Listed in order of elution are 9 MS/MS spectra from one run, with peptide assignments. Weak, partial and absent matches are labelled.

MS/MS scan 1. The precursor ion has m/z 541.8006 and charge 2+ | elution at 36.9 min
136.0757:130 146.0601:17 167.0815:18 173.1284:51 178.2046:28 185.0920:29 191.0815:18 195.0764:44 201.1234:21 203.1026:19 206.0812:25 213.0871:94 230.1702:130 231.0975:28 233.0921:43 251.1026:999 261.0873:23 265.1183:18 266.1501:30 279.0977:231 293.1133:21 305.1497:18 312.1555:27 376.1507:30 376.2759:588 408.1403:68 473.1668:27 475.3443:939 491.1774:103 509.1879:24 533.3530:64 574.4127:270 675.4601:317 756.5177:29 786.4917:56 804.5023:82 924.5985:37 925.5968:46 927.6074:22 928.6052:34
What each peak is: y1 376.2759 | y2 475.3443 | y3 574.4127 | y4 675.4601 | y5 804.5023 | b2 279.0977 | b3 408.1403 | b4 509.1879 | y5-H2O 786.4917 | b2-H2O 261.0873 | b4-H2O 491.1774 | a2 251.1026 | TV-CO internal 173.1284 | TV internal 201.1234 | ET-CO internal 203.1026 | ET-H2O internal 213.0871 | ET internal 231.0975 | YE-CO internal 265.1183 | YE internal 293.1133 | imm Y 136.0757 | intact tag 230.1702
Assignment: DYETVVK(+229.16) [secure, 99%]
PTMs: a TMT 6/10/11-plex tag on K7
Elemental formula: C46[13C]4H80N9[15N]O16
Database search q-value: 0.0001
Organism: Mus musculus

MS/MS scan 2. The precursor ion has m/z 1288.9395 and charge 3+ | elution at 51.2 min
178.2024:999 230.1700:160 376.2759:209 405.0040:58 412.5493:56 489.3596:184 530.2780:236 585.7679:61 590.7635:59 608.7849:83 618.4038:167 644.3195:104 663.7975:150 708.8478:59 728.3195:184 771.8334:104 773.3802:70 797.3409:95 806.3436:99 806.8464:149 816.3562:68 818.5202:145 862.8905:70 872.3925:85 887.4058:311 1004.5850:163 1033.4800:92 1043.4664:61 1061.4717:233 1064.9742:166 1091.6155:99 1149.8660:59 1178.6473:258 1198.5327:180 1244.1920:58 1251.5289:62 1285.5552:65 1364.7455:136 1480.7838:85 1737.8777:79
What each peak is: y1 376.2759 | y2 489.3596 | y3 618.4038 | y5 818.5202 | y7 1004.5850 | y8 1091.6155 | y9 1178.6473 | y11 1364.7455 | b3 530.2780 | b4 644.3195 | b6 887.4058 | b8 1061.4717 | b9 1198.5327 | b10++ 663.7975 | b11++ 728.3195 | b12++ 771.8334 | b8-H2O 1043.4664 | b9-H2O++ 590.7635 | b13-H2O++ 806.3436 | b14-H2O++ 862.8905 | a8 1033.4800 | intact tag 230.1700 | b13-H2O++ M+1 806.8464
Assignment: (+229.16)-GQDNQDSSHQESSLQQEAGEDSVSSGETVELK(+229.16) isolated at M+1 [favoured, 80%]; else (+229.16)-GQDNQDSSHQESSLQQ(+0.98)EAGEDSVSSGETVELK(+229.16) [outside chance, 10%]; else (+229.16)-GQDNQDSSHQESSLQ(+0.98)QEAGEDSVSSGETVELK(+229.16) [outside chance, 10%]
Organism: Mus musculus

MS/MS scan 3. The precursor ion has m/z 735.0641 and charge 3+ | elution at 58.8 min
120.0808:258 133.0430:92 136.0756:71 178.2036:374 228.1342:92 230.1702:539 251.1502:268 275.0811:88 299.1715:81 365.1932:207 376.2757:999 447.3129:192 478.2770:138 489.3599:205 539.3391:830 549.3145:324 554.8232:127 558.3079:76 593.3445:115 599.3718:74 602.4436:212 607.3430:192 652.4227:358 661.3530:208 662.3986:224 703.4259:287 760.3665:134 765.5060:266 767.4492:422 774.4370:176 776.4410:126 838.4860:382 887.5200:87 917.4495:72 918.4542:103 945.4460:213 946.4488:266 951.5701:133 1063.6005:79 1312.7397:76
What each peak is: y1 376.2757 | y2 539.3391 | y3 652.4227 | y4 767.4492 | y5 838.4860 | y6 951.5701 | b2 251.1502 | b3 365.1932 | b4 478.2770 | b5 549.3145 | b6 662.3986 | b7 776.4410 | b8-H2O 918.4542 | NL internal 228.1342 | NC(+57.02) internal 275.0811 | NLA internal 299.1715 | imm C(cam) 133.0430 | imm Y 136.0756 | intact tag 230.1702
Assignment: IHNLALNC(+57.02)STQLADLYK(+229.16) [secure, 99%]
PTMs: carbamidomethylation on C8 and a TMT 6/10/11-plex tag on K17
Elemental formula: C94[13C]4H160N25[15N]O29S
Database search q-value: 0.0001
Organism: Mus musculus

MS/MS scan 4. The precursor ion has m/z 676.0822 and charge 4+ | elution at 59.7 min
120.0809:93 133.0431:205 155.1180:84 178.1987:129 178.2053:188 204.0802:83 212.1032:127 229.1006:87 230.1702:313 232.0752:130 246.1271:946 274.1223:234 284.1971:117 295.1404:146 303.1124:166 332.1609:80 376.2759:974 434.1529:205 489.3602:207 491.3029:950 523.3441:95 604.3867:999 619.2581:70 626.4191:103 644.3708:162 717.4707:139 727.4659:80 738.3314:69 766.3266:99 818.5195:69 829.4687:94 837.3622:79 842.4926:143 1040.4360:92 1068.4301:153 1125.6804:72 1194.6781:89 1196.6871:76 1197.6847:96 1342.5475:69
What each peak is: y1 376.2759 | y2 491.3029 | y3 604.3867 | y4 717.4707 | y5 818.5195 | b2 274.1223 | b3 434.1529 | a1 133.0431 | a2 246.1271 | C(+57.02)A-CO internal 204.0802 | PN internal 212.1032 | C(+57.02)A internal 232.0752 | C(+57.02)AA internal 303.1124 | PFS internal 332.1609 | imm F 120.0809 | intact tag 230.1702
Assignment: C(+57.02)LC(+57.02)AAFADHTGHPFSPNTLLDK(+229.16) [probable, 90%]
PTMs: carbamidomethylation on C1, carbamidomethylation on C3 and a TMT 6/10/11-plex tag on K22
Elemental formula: C116[13C]4H182N31[15N]O35S2
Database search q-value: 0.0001
Organism: Mus musculus

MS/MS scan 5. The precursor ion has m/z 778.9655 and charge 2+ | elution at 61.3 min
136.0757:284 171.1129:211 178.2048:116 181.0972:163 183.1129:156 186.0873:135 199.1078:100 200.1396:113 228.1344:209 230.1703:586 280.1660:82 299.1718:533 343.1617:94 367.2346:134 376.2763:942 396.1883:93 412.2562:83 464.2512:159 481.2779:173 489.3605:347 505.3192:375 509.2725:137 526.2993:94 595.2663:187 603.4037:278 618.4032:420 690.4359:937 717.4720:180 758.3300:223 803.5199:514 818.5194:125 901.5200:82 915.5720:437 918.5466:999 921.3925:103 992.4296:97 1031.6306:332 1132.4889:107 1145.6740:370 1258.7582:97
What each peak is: y1 376.2763 | y2 489.3605 | y3 603.4037 | y4 690.4359 | y5 803.5199 | y6 918.5466 | y7 1031.6306 | y8 1145.6740 | y9 1258.7582 | b2 171.1129 | b3 299.1718 | b4 412.2562 | b5 526.2993 | y6-NH3 901.5200 | b5-NH3 509.2725 | GQ internal 186.0873 | LN-CO internal 200.1396 | LN internal 228.1344 | NID internal 343.1617 | intact tag 230.1703
Assignment: LGQLNIDISNIK(+229.16) [secure, 99%]
PTMs: a TMT 6/10/11-plex tag on K12
Elemental formula: C66[13C]4H122N17[15N]O21
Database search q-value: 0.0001
Organism: Mus musculus

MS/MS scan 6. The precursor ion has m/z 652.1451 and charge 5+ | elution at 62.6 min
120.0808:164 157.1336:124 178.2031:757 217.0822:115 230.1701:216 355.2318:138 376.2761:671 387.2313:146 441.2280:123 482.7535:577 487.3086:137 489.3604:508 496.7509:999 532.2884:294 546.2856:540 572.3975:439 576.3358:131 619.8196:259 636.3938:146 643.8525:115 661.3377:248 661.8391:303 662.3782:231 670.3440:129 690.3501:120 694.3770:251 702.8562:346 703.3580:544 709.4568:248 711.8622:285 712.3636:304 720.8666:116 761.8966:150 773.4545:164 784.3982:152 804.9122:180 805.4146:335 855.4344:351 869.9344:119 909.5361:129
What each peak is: y1 376.2761 | y2 489.3604 | y3 636.3938 | y4 773.4545 | y4++ 387.2313 | y9++ 643.8525 | y10++ 694.3770 | b3 487.3086 | b5 784.3982 | b6 855.4344 | b7++ 496.7509 | b8++ 546.2856 | b9++ 619.8196 | b10++ 670.3440 | b11++ 720.8666 | y3-CH4SO 572.3975 | y4-CH4SO 709.4568 | y4-CH4SO++ 355.2318 | y6-CH4SO 909.5361 | y10-CH4SO++ 662.3782 | b10-H2O++ 661.3377 | b11-H2O++ 711.8622 | b13-H2O++ 804.9122 | SE internal 217.0822 | imm F 120.0808 | intact tag 230.1701 | b10-H2O++ M+1 661.8391 | b11-H2O++ M+1 712.3636 | b13-H2O++ M+1 805.4146
Assignment: (+229.16)-ASVHC(+57.02)AHVFTTVSEITAIEAEHM(+15.99)LK(+229.16) isolated at M+1 [secure, 99%]
PTMs: a TMT 6/10/11-plex tag on the N-terminus, carbamidomethylation on C5, oxidation on M23 and a TMT 6/10/11-plex tag on K25
Elemental formula: C137[13C]8H233N35[15N]2O43S2
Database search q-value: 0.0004
Organism: Mus musculus

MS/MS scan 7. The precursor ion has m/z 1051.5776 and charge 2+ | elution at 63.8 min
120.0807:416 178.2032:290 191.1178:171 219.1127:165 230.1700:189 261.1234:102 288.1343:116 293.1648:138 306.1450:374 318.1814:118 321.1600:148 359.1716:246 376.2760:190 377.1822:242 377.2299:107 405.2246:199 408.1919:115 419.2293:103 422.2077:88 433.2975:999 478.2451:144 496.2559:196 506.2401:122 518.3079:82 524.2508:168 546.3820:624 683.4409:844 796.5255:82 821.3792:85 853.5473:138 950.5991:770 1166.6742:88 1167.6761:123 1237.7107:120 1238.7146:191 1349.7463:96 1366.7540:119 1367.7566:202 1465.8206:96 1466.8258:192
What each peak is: y1 376.2760 | y2 433.2975 | y3 546.3820 | y4 683.4409 | y5 796.5255 | y6 853.5473 | y7 950.5991 | y9 1166.6742 | y10 1237.7107 | y11 1366.7540 | y12 1465.8206 | b2 219.1127 | b4 377.1822 | b5 524.2508 | b4-H2O 359.1716 | b5-H2O 506.2401 | a2 191.1178 | a5 496.2559 | FTG-H2O internal 288.1343 | FTG internal 306.1450 | GFI internal 318.1814 | PGIH internal 405.2246 | TGFI internal 419.2293 | PGIHI internal 518.3079 | imm F 120.0807 | intact tag 230.1700 | y9 M+1 1167.6761
Assignment: AFTGFIVEADTPGIHIGK(+229.16) [secure, 99%]
PTMs: a TMT 6/10/11-plex tag on K18
Elemental formula: C95[13C]4H153N22[15N]O27
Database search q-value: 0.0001
Organism: Mus musculus

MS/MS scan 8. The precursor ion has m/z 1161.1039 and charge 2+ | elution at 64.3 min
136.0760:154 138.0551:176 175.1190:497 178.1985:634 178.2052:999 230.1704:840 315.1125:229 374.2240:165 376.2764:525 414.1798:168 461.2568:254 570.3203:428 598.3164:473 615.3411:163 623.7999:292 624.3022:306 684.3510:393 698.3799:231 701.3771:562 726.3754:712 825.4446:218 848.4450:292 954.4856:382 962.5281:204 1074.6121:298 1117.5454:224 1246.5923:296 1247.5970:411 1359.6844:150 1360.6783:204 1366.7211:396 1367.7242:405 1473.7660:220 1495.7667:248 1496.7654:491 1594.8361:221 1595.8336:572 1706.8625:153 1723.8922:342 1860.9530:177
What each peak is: y1 175.1190 | y6 701.3771 | y7 848.4450 | y9 1074.6121 | y11 1366.7211 | y12 1495.7667 | y13 1594.8361 | b2 374.2240 | b3 461.2568 | b4 598.3164 | b5 726.3754 | b6 825.4446 | b7 954.4856 | b8 1117.5454 | b9 1246.5923 | b9++ 623.7999 | b10 1359.6844 | y6-NH3 684.3510 | a4 570.3203 | a5 698.3799 | PGC(+57.02) internal 315.1125 | PGC(+57.02)V internal 414.1798 | imm Y 136.0760 | intact tag 230.1704 | b9++ M+1 624.3022 | b9 M+1 1247.5970 | b10 M+1 1360.6783 | y11 M+1 1367.7242 | y12 M+1 1496.7654 | y13 M+1 1595.8336
Assignment: (+229.16)-GSSHQVEYEILFPGC(+57.02)VLR isolated at M+1 [secure, 99%]
PTMs: a TMT 6/10/11-plex tag on the N-terminus and carbamidomethylation on C15
Elemental formula: C101[13C]4H163N26[15N]O30S
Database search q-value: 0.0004

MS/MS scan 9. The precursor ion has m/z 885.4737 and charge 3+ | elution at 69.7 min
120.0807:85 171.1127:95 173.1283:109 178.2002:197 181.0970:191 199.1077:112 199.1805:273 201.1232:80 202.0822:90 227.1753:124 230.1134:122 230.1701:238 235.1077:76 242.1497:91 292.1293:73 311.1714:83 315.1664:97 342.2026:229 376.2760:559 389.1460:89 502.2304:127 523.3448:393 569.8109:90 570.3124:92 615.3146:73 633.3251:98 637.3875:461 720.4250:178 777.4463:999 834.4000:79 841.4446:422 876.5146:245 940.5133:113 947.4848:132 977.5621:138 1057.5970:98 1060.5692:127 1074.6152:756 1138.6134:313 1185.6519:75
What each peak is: y1 376.2760 | y2 523.3448 | y3 637.3875 | y5 841.4446 | y6 940.5133 | y8 1138.6134 | y8++ 569.8109 | b2 227.1753 | b3 342.2026 | b6 633.3251 | b9 947.4848 | b10 1060.5692 | y4-CH4SO 720.4250 | y5-CH4SO 777.4463 | y6-CH4SO 876.5146 | y7-CH4SO 977.5621 | y8-CH4SO 1074.6152 | b6-H2O 615.3146 | a2 199.1805 | PT-CO internal 171.1127 | SL-CO internal 173.1283 | PT-H2O internal 181.0970 | PT internal 199.1077 | SL internal 201.1232 | SN internal 202.0822 | TQ internal 230.1134 | LQ internal 242.1497 | FGS internal 292.1293 | LSN internal 315.1664 | PTVGM(+15.99) internal 502.2304 | imm F 120.0807 | intact tag 230.1701 | y8++ M+1 570.3124
Assignment: LLDFGSLSNLQVTQPTVGM(+15.99)NFK(+229.16) [secure, 99%]
PTMs: oxidation on M19 and a TMT 6/10/11-plex tag on K22
Elemental formula: C116[13C]4H193N28[15N]O36S
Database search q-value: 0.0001
Organism: Mus musculus

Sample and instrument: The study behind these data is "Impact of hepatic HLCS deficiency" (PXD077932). The sample derives from Mus musculus. Recorded for this sample: run type: fraction series; material: liver; genotype: Hlcs floxed; time: 24 h fasted; tmt mix: eGFP-injected control and iCre-injected Hlcs liver knockout; fraction: 4. The enzyme used for digestion was trypsin. The measurements used Orbitrap Fusion Lumos as the mass spectrometer and HCD for fragmentation.